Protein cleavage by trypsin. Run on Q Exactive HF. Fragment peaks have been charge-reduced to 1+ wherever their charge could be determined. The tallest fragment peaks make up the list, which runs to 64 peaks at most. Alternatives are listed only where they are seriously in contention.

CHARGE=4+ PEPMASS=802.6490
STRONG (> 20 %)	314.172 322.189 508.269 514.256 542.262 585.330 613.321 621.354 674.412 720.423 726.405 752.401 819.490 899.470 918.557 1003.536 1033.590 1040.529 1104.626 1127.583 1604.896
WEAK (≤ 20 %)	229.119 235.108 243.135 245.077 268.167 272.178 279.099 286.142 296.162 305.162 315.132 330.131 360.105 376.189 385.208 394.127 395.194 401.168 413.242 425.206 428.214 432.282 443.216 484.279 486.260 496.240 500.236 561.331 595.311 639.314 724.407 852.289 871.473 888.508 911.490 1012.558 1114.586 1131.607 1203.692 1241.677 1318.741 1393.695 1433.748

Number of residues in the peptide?
28 residues in total.

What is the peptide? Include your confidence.
EAIEAVIGQEIVDEDYDDVADVVVLWFR
Reliability: 0.99

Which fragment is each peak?
322.189  y2
508.269  y3
621.354  y4
720.423  y5
819.490  y6
918.557  y7
1033.590  y8
1104.626  y9
1203.692  y10
1433.748  y12
314.172  b3
443.216  b4
514.256  b5
613.321  b6
726.405  b7
911.490  b9
1040.529  b10
305.162  y2-NH3
296.162  b3-H2O
425.206  b4-H2O
496.240  b5-H2O
595.311  b6-H2O
486.260  a5
585.330  a6
243.135  int(IE)
245.077  int(DE)
279.099  int(DY)
286.142  int(DVA)
315.132  int(GQE)
330.131  int(DDV)
360.105  int(DED)
385.208  int(AIEA)
394.127  int(DYD)
401.168  int(DDVA)
413.242  int(IEAV)
428.214  int(IGQE)